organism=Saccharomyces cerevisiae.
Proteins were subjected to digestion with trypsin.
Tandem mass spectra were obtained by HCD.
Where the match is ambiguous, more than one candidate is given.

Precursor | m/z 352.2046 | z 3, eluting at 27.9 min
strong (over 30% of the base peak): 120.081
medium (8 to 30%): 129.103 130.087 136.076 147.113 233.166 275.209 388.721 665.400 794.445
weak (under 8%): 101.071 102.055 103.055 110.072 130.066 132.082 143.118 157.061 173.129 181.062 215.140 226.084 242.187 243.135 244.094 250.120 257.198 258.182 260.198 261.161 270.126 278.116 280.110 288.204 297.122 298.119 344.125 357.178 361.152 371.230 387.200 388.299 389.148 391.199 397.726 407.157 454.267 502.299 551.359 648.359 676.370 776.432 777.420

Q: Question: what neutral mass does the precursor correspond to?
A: 1053.592 Da, from (m/z − 1.00728) × 3.

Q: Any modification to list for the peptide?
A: No, nothing to report.

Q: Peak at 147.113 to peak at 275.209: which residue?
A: The step is 128.096; lysine (K) has residue mass 128.095 and matches it.

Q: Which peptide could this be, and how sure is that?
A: FIENYLKK (99%)

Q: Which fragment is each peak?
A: 147.11 [y1+] | 275.21 [y2+] | 551.36 [y4+] | 665.40 [y5+] | 794.45 [y6+] | 397.73 [y6++] | 454.27 [y7++] | 261.16 [b2+] | 129.10 [y1-H2O+] | 130.09 [y1-NH3+] | 257.20 [y2-H2O+] | 258.18 [y2-NH3+] | 776.43 [y6-H2O+] | 777.42 [y6-NH3+] | 388.72 [y6-H2O++] | 233.17 [a2+] | 215.14 [int(IE-CO)] | 226.08 [int(EN-H2O)] | 242.19 [int(LK)] | 243.14 [int(IE)] | 244.09 [int(EN)] | 250.12 [int(NY-CO)] | 278.12 [int(NY)] | 357.18 [int(IEN)] | 389.15 [int(ENY-H2O)] | 391.20 [int(NYL)] | 407.16 [int(ENY)] | 102.06 [imm E] | 120.08 [imm F] | 136.08 [imm Y]